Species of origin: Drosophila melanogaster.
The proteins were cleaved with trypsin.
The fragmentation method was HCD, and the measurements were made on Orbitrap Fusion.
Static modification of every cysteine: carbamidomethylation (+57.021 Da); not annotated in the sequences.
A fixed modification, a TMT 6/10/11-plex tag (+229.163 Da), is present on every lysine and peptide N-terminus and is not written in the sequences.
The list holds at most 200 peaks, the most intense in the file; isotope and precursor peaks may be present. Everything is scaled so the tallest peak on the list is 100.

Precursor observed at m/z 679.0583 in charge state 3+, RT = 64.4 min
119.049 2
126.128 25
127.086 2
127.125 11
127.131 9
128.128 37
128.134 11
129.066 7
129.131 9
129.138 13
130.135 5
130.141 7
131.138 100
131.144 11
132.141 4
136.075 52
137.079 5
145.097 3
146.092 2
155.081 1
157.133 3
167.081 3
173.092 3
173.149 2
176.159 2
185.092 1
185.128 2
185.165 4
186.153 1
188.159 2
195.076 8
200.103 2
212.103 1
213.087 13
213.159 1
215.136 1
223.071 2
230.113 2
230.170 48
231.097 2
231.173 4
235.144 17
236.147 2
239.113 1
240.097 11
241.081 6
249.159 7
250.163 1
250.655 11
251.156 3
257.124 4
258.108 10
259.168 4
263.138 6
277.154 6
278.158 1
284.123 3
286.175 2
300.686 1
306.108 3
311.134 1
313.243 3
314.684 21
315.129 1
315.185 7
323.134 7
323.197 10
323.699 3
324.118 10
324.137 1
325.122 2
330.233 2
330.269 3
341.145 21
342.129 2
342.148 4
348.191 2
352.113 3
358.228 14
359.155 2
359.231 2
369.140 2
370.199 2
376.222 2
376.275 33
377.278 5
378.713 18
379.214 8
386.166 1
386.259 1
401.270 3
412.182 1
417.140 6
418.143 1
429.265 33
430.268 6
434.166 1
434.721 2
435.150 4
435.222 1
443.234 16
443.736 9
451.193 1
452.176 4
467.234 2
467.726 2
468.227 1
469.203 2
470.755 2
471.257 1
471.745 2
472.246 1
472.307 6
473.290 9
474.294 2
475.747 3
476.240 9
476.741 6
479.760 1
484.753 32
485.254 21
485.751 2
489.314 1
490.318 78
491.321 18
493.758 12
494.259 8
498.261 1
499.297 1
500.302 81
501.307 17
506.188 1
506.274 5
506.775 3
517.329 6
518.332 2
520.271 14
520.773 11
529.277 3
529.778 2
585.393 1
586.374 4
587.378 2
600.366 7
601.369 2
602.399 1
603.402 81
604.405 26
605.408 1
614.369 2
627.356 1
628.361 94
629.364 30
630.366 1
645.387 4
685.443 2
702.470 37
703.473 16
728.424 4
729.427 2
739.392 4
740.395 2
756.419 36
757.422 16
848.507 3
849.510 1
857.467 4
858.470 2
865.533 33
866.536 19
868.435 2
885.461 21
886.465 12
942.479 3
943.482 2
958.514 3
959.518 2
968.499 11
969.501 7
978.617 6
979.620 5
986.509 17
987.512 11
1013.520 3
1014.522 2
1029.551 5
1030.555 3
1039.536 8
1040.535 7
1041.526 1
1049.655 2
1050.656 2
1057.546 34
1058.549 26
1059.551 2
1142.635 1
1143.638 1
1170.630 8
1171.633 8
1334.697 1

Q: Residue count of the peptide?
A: Number of residues: 14.

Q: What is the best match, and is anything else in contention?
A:
#1 QAAQQETAIYVLNK: 0.99

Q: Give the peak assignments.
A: reporter ion at 126.128, reporter ion at 127.125, reporter ion at 127.131, reporter ion at 128.128, reporter ion at 128.134, reporter ion at 129.131, reporter ion at 129.138, reporter ion at 130.135, reporter ion at 130.141, reporter ion at 131.138, reporter ion at 131.144, reporter ion isotope at 132.141, imm Y at 136.075, imm Y isotope at 137.079, internal TA-CO at 145.097, internal TA-H2O at 155.081, internal AI-CO at 157.133, internal TA at 173.092, internal AI at 185.128, internal VL-CO at 185.165, internal AQ at 200.103, internal ET-H2O at 213.087, internal VL at 213.159, internal QE-CO at 230.113, intact tag at 230.170, internal ET at 231.097, intact tag isotope at 231.173, internal YV-CO at 235.144, internal YV-CO isotope at 236.147, internal QE-H2O at 240.097, internal IY-CO at 249.159, internal IY-CO isotope at 250.163, internal QQ at 257.124, internal QE at 258.108, internal YV at 263.138, internal IY at 277.154, internal IY isotope at 278.158, internal TAI at 286.175, a1 at 330.233, internal QET-H2O at 341.145, internal QET-H2O isotope at 342.148, internal AIY at 348.191, b1 at 358.228, internal QET at 359.155, b1 isotope at 359.231, internal IYV at 376.222, y1 at 376.275, y1 isotope at 377.278, internal QQE at 386.166, a2 at 401.270, b2 at 429.265, b2 isotope at 430.268, a3 at 472.307, y2-NH3 at 473.290, y2-NH3 isotope at 474.294, y2 at 490.318, y2 isotope at 491.321, b3 at 500.302, b3 isotope at 501.307, y3-H2O at 585.393, y3-NH3 at 586.374, y3-NH3 isotope at 587.378, a4 at 600.366, a4 isotope at 601.369, y3 at 603.402, y3 isotope at 604.405, y3 2nd isotope at 605.408, b4 at 628.361, b4 isotope at 629.364, b4 2nd isotope at 630.366, y4-NH3 at 685.443, y4 at 702.470, y4 isotope at 703.473, a5 at 728.424, a5 isotope at 729.427, b5-NH3 at 739.392, b5-NH3 isotope at 740.395, b5 at 756.419, b5 isotope at 757.422, y5-NH3 at 848.507, y5-NH3 isotope at 849.510, a6 at 857.467, a6 isotope at 858.470, y5 at 865.533, y5 isotope at 866.536, b6-NH3 at 868.435, b6 at 885.461, b6 isotope at 886.465, a7 at 958.514, a7 isotope at 959.518, b7-H2O at 968.499, b7-H2O isotope at 969.501, y6 at 978.617, y6 isotope at 979.620, b7 at 986.509, b7 isotope at 987.512, a8 at 1029.551, a8 isotope at 1030.555, b8-H2O at 1039.536, b8-H2O isotope at 1040.535, y7 at 1049.655, y7 isotope at 1050.656, b8 at 1057.546, b8 isotope at 1058.549, b8 2nd isotope at 1059.551, a9 at 1142.635, a9 isotope at 1143.638, b9 at 1170.630, b9 isotope at 1171.633

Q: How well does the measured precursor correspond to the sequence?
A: The calculated value is m/z 679.0578, and the resulting error is +0.8 ppm.